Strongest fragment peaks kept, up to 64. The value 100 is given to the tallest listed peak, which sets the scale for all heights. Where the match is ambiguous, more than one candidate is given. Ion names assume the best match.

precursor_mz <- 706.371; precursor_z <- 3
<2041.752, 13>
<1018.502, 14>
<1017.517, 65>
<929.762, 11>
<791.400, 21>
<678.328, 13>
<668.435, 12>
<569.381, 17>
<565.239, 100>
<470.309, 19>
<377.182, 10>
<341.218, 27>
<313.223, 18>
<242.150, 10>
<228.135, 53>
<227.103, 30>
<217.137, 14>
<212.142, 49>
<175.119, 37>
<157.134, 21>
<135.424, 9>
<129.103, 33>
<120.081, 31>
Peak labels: a2 = 129.103; y1 = 175.119; int(PE) = 227.103; b3 = 228.135; a4 = 313.223; b4 = 341.218; y3 = 377.182; y5 = 565.239; y6 = 678.328; y7 = 791.400; y9 = 1017.517
Sequence: GVAIIMVSSELPEILGMSDR, probable
Modifications: none; Elemental formula: C91H157N23O30S2; Theoretical neutral mass: 2116.0908 Da; Intensity explained: 65%; Organism: Bacillus subtilis; Measured neutral mass: 2116.091 Da

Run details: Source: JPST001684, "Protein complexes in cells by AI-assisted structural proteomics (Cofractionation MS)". Sample origin: Bacillus subtilis subsp. subtilis str. 168. Sample details: strain: 168. Digestion of the proteins employed trypsin. MS instrument: Q Exactive.